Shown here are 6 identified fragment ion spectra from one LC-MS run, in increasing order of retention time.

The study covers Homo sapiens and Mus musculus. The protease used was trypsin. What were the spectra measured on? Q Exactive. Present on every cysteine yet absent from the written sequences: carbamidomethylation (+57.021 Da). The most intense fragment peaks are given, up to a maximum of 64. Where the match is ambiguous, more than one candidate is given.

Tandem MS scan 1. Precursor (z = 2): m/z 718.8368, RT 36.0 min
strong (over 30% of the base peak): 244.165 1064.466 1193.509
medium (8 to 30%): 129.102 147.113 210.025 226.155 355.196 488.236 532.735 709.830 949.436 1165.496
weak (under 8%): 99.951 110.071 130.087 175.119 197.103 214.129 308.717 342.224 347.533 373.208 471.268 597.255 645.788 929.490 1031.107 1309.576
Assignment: GRKESEFDDEPK
Probability: 0.99
Mass error: +0.8 ppm
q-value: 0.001
Assigned peaks: y(1)-H2O+ 129.10; y(1)-NH3+ 130.09; y(1)+ 147.11; b(2)-NH3+ 197.10; b(2)+ 214.13; y(2)-H2O+ 226.16; y(2)+ 244.17; b(3)+ 342.22; y(3)-H2O+ 355.20; y(3)+ 373.21; b(4)+ 471.27; y(4)+ 488.24; b(9)++ 532.74; b(10)++ 597.26; b(11)++ 645.79; parent-H2O++ 709.83; b(8)+ 949.44; b(9)+ 1064.47; b(10)+ 1193.51

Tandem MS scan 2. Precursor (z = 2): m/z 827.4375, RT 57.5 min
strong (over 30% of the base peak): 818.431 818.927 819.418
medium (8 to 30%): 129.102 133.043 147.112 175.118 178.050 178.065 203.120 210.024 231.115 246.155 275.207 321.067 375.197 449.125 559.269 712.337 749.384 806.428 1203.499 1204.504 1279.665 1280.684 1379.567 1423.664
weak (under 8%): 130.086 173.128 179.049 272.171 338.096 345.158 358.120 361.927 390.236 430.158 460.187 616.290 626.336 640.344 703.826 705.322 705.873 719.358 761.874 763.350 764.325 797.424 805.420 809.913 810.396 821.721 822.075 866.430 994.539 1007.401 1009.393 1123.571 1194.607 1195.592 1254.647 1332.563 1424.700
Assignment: SRRPEPVQTLDEAR
Probability: 0.90
Mass error: +0.6 ppm
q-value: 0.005
Assigned peaks: y(1)+ 175.12; y(2)+ 246.16; y(3)+ 375.20; b(5)+ 626.34; b(11)++ 640.34; y(12)++ 705.87; b(7)-NH3+ 805.42; parent-H2O++ 818.43; parent-NH3++ 818.93; y(11)+ 1254.65; b(11)+ 1279.67

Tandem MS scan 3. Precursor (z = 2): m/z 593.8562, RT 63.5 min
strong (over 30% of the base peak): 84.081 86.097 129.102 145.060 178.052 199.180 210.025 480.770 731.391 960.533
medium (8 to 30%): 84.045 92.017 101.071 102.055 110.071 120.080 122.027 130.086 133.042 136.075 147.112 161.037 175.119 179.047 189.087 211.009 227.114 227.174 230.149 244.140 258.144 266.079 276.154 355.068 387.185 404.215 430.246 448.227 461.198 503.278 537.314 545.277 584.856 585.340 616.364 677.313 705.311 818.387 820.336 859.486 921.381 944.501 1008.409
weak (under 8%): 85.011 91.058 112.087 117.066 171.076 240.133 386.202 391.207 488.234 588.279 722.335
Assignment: LITKDLVQEK
Probability: 0.99
Mass error: +0.8 ppm
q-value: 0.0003
Assigned peaks: imm E-H2O 84.05; imm K-NH3 84.08; imm L/I 86.10; imm Q 101.07; imm E 102.06; y(1)-H2O+ 129.10; y(1)-NH3+ 130.09; y(1)+ 147.11; a(2)+ 199.18; b(2)+ 227.17; internal-TK 230.15; y(2)-H2O+ 258.14; y(2)+ 276.15; y(3)-H2O+ 386.20; y(3)-NH3+ 387.19; y(3)+ 404.22; y(7)++ 430.25; y(8)++ 480.77; y(4)+ 503.28; y(9)++ 537.31; parent-NH3++ 585.34; y(5)+ 616.36; y(6)+ 731.39; y(7)+ 859.49; y(8)+ 960.53

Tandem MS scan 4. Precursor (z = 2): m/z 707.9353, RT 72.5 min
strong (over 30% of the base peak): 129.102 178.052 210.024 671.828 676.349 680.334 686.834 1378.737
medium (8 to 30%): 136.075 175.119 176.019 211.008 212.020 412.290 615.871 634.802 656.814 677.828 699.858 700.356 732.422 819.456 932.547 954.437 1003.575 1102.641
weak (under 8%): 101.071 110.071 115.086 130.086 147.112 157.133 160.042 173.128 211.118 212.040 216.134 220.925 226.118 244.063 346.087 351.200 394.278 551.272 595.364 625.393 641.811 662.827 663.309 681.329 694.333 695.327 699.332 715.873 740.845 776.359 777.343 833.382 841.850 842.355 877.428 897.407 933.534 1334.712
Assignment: ALKVALSHHLVAR
Probability: 0.90
Mass error: -0.6 ppm
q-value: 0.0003
Assigned peaks: imm H 110.07; a(2)+ 157.13; y(1)+ 175.12; b(4)-H2O+ 394.28; b(4)+ 412.29; y(5)+ 595.36; y(11)++ 615.87; y(6)+ 732.42; y(7)+ 819.46; y(8)+ 932.55; y(9)+ 1003.58; y(10)+ 1102.64

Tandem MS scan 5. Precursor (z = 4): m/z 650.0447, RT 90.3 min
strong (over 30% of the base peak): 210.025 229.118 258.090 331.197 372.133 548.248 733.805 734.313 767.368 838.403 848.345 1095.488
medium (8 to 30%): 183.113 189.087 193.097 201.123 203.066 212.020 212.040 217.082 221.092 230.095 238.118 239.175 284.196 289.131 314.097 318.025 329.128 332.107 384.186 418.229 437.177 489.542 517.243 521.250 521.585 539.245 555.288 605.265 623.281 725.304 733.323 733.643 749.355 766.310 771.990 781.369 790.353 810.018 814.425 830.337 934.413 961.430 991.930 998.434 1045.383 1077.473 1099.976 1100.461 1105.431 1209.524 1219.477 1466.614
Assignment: GLLDSEDCKLPCNPCAPDHSPSK
Probability: 0.99
Mass error: +5.4 ppm
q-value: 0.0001
Assigned peaks: internal-SE-CO 189.09; internal-LD-CO 201.12; internal-DS 203.07; internal-SE 217.08; internal-LD 229.12; internal-PC-CO 230.10; internal-PC 258.09; b(3)+ 284.20; internal-CK 289.13; internal-DSE-H2O 314.10; internal-PCA 329.13; y(3)+ 331.20; internal-DSE 332.11; internal-PCN 372.13; y(7)++ 384.19; y(4)+ 418.23; internal-PDHS 437.18; y(13)+++ 489.54; internal-DCKL 517.24; y(10)-H2O++ 539.25; y(10)++ 548.25; y(5)+ 555.29; y(11)++ 605.27; y(16)+++ 623.28; y(13)-NH3++ 725.30; y(19)+++ 733.64; y(13)++ 733.81; y(13)++ isotope 734.31; y(7)-H2O+ 749.36; y(7)+ 767.37; y(20)+++ 771.99; y(14)++ 790.35; y(8)+ 838.40; y(16)++ 934.41; y(17)++ 991.93; y(9)+ 998.43; y(10)-H2O+ 1077.47; y(10)+ 1095.49; y(19)++ 1099.98; y(11)+ 1209.52; y(13)+ 1466.61

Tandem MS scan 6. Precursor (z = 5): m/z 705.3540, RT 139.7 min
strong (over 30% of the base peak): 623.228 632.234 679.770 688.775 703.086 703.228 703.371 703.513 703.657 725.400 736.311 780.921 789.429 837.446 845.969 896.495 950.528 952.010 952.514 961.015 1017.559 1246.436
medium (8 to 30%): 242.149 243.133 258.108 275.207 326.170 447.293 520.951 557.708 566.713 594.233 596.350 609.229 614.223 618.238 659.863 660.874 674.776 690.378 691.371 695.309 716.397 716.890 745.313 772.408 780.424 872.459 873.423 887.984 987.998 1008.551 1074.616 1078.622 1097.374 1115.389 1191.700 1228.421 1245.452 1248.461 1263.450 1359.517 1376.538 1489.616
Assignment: QESTTDHMDSMLLLETLQEELKLFNETAKK
Probability: 0.99
Mass error: +1.9 ppm
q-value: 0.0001
Assigned peaks: internal-LQ 242.15; internal-LE 243.13; b(2)+ 258.11; y(2)+ 275.21; y(4)+ 447.29; b(10)-H2O++ 557.71; b(10)++ 566.71; y(10)++ 596.35; b(11)-H2O++ 623.23; b(11)++ 632.23; y(11)++ 660.87; b(12)-H2O++ 679.77; b(12)++ 688.78; y(6)+ 690.38; y(18)+++ 716.40; y(12)-NH3++ 716.89; y(12)++ 725.40; b(13)-H2O++ 736.31; b(13)++ 745.31; y(13)-H2O++ 780.42; y(13)-NH3++ 780.92; y(13)++ 789.43; y(7)+ 837.45; y(14)++ 845.97; y(15)-NH3++ 887.98; y(15)++ 896.50; y(8)+ 950.53; y(16)-H2O++ 952.01; y(16)-H2O++ isotope 952.51; y(16)++ 961.02; y(17)-H2O++ 1008.55; y(17)++ 1017.56; y(9)+ 1078.62; b(10)-NH3+ 1115.39; y(10)+ 1191.70; b(11)-H2O+ 1245.45; b(11)-NH3+ 1246.44; b(11)+ 1263.45; b(12)-NH3+ 1359.52; b(12)+ 1376.54; b(13)+ 1489.62